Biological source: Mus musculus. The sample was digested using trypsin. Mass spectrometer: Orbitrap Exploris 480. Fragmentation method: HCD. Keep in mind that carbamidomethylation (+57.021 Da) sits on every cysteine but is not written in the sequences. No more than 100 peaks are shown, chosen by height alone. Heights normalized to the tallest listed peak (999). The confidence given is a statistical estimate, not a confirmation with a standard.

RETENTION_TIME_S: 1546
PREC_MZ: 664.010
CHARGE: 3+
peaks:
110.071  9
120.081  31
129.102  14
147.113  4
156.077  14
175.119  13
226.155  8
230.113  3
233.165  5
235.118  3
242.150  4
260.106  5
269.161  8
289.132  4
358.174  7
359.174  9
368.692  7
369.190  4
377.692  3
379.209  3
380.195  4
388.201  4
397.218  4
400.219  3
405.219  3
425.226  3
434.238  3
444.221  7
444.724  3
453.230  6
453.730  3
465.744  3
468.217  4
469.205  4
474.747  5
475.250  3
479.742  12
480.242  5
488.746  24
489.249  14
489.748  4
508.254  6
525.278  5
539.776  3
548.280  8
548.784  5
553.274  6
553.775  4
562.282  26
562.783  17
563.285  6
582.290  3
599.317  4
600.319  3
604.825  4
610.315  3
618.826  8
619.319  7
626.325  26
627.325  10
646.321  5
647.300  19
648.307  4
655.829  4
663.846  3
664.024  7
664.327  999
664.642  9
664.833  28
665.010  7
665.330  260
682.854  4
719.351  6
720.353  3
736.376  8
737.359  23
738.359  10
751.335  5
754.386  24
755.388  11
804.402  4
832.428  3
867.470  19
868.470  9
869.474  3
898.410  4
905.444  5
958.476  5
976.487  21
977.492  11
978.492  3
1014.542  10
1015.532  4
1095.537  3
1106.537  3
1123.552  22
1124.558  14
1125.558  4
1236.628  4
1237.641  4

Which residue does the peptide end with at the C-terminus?
It is histidine (H).

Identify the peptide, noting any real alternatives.
PKPHSEAGTAFIQTQQLH (prob. 90%); else KPPHSEAGTAFIQTQQLH (prob. 10%)

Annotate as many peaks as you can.
y1 = 156.077, y2 = 269.161, y3 = 397.218, y4 = 525.278, y5 = 626.325, y6 = 754.386, y6++ = 377.692, y7 = 867.470, y7++ = 434.238, y8 = 1014.542, b2 = 226.155, b8 = 804.402, b9 = 905.444, b9++ = 453.230, b10 = 976.487, b10++ = 488.746, b11 = 1123.552, b11++ = 562.282, b12 = 1236.628, b12++ = 618.826, b13++ = 682.854, y3-H2O = 379.209, y3-NH3 = 380.195, y4-NH3 = 508.254, y6-H2O = 736.376, y6-NH3 = 737.359, y6-H2O++ = 368.692, b9-H2O++ = 444.221, b10-H2O = 958.476, b10-H2O++ = 479.742, b11-NH3 = 1106.537, b11-H2O++ = 553.274, b12-NH3++ = 610.315, QT internal = 230.113, PH internal = 235.118, IQ internal = 242.150, QTQ internal = 358.174, imm. H = 110.071, imm. F = 120.081, y6-H2O++ iso1 = 369.190, b9-H2O++ iso1 = 444.724, b9++ iso1 = 453.730, b10-H2O++ iso1 = 480.242, b10++ iso1 = 489.249, b10++ iso2 = 489.748, b11-H2O++ iso1 = 553.775, b11++ iso1 = 562.783, b11++ iso2 = 563.285, y5 iso1 = 627.325, y6-NH3 iso1 = 738.359, y6 iso1 = 755.388, y7 iso1 = 868.470, y7 iso2 = 869.474, b10 iso1 = 977.492, b10 iso2 = 978.492, b11 iso1 = 1124.558, b11 iso2 = 1125.558, b12 iso1 = 1237.641

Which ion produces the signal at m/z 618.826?
The peak at m/z 618.826 comes from b12++, that is, the first 12 residues (PKPHSEAGTAFI), charge 2+.